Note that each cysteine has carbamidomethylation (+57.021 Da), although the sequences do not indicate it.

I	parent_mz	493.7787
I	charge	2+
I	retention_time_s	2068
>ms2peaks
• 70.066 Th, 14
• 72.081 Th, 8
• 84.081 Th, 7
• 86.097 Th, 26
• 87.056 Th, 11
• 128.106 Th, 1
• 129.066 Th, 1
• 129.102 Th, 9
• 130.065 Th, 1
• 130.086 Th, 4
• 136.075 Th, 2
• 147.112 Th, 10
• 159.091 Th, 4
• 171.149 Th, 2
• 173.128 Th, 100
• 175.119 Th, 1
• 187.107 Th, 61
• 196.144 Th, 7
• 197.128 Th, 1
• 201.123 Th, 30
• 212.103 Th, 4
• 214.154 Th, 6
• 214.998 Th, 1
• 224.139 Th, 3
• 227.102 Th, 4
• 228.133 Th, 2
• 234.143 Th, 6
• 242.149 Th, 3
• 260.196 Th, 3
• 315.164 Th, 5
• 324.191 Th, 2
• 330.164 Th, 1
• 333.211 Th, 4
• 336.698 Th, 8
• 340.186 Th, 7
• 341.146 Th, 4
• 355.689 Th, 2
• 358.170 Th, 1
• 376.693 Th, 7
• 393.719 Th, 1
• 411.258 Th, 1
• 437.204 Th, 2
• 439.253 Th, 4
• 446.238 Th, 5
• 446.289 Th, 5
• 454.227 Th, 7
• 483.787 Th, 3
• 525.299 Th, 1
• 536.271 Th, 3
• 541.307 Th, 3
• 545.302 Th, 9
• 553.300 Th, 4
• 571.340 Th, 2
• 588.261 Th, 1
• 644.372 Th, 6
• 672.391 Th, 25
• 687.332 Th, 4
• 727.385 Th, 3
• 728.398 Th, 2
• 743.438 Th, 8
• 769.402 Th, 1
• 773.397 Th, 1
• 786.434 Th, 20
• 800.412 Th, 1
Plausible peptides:
- SINPELVSK, probability 99%
Modified residues: none
Chemical formula: C43H75N11O15
Monoisotopic mass: 985.5444 Da
Precursor mass error: -1.6 ppm
Matched intensity: 77%
Protein: Hydroxysteroid dehydrogenase-like protein 2 (100117097, A0A7M7G8R7)
Protein's organism: Nasonia vitripennis
Peak labels: 70.066 = imm. P, 72.081 = imm. V, 84.081 = imm. K-NH3, 86.097 = imm. L/I, 87.056 = imm. N, 129.102 = y1-H2O, 130.086 = y1-NH3, 147.112 = y1, 173.128 = a2, 187.107 = VS internal, 201.123 = b2, 212.103 = NP internal, 227.102 = PE internal, 228.133 = IN internal, 234.143 = y2, 315.164 = b3, 333.211 = y3, 336.698 = y6(2+), 340.186 = PEL internal, 341.146 = NPE internal, 393.719 = y7(2+), 439.253 = PELV internal, 446.289 = y4, 454.227 = INPE internal, 672.391 = y6, 769.402 = y7-NH3, 786.434 = y7

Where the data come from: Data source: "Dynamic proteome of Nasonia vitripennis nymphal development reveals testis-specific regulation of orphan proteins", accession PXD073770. The sample analysed here came from Nasonia vitripennis. The sample was digested using trypsin. The mass spectrometer used for acquisition was Q Exactive HF.